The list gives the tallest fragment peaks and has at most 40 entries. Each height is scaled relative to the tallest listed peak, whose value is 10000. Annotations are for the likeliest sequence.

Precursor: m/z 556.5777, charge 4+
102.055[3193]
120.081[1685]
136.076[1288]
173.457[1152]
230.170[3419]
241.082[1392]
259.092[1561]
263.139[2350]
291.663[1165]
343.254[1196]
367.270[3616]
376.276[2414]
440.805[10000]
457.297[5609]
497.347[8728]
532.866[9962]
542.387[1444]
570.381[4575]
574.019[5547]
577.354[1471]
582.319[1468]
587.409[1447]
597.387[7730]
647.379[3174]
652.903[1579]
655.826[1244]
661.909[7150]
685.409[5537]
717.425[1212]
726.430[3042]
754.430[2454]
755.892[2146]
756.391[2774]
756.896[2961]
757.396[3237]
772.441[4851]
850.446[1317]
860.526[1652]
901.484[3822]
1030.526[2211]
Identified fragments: 376.276 y1 +K(tmt), 367.270 y2(2+) +K(tmt), 440.805 y3(2+) +F, 497.347 y4(2+) +L, 532.866 y5(2+) +A, 597.387 y6(2+) +E, 661.909 y7(2+) +E, 726.430 y8(2+) +E, 343.254 b1 +(tmt)-I, 457.297 b2 +N, 570.381 b3 +L, 685.409 b4 +N(deam), 772.441 b5 +S, 901.484 b6 +E, 1030.526 b7 +E, 652.903 y7-18(2+), 717.425 y8-18(2+), 754.430 b5-18, 542.387 a3, 241.082 internal-EE-18, 259.092 internal-EE, 102.055 imm E, 120.081 imm F, 230.170 intact tag
Proposed sequence: (tmt)-INLN(deam)SEEEALFK(tmt)K(tmt) (prob. 99%)
PTMs: a TMT 6/10/11-plex tag on the N-terminus, deamidation on N4, a TMT 6/10/11-plex tag on K12 and a TMT 6/10/11-plex tag on K13
Molecular formula: C92[13C]12H170N19[15N]3O30
Monoisotopic mass: 2222.2767 Da
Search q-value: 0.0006
Source protein: L-lactate dehydrogenase C chain (LDHC, P07864)
Taxon: Homo sapiens
Residues whose order the peaks leave open: none

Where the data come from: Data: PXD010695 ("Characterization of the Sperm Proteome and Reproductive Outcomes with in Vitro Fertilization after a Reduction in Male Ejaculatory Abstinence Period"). Sample origin: Homo sapiens. The sample: material: sperm from semen; clinical group: normal. Digestion enzyme: trypsin. The spectra come from Orbitrap Fusion, and fragmentation was by HCD.